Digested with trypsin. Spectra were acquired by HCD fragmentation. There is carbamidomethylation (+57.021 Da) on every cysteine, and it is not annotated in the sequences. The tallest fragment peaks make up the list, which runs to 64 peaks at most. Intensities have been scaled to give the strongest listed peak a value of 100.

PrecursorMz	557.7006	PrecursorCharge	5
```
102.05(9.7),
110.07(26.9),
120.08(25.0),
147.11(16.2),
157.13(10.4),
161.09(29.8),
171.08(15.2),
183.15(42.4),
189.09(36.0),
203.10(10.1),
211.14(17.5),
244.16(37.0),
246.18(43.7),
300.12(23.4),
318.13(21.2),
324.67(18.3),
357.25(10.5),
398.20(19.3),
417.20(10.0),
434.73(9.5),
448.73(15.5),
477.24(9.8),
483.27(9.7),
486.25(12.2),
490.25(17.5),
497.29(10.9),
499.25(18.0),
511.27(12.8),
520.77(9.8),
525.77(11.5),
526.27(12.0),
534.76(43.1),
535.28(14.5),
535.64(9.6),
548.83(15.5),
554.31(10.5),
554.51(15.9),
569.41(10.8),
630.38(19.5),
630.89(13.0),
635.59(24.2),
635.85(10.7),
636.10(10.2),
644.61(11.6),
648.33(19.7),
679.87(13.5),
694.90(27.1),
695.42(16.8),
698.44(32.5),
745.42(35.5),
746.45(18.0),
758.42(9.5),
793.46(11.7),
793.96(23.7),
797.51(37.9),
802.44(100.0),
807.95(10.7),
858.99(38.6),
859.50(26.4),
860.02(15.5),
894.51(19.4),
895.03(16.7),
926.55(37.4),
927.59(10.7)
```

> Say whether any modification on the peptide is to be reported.
None.

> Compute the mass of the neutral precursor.
2783.467 Da; that is (m/z − 1.00728) times 5.

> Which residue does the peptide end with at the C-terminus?
Lysine (K)

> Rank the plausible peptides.
PLYHHFTTAINTENIRLVFRDVK (0.99)

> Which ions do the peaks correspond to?
102.05 immonium E, 110.07 immonium H, 120.08 immonium F, 147.11 y1, 183.15 a2, 203.10 int TT, 211.14 b2, 246.18 y2, 324.67 b5(2+), 398.20 b6(2+), 448.73 b7(2+), 483.27 a4, 490.25 b8-H2O(2+), 497.29 y12(3+), 499.25 b8(2+), 511.27 b4, 525.77 b9-H2O(2+), 526.27 b9-H2O(2+) 13C, 534.76 b9(2+), 554.31 prec-NH3(5+), 554.51 prec-NH3(5+) 13C, 630.38 y10(2+), 648.33 b5, 694.90 y11(2+), 745.42 y12(2+), 793.46 y13-H2O(2+), 802.44 y13(2+), 858.99 y14(2+), 859.50 y7-NH3, 894.51 y15(2+)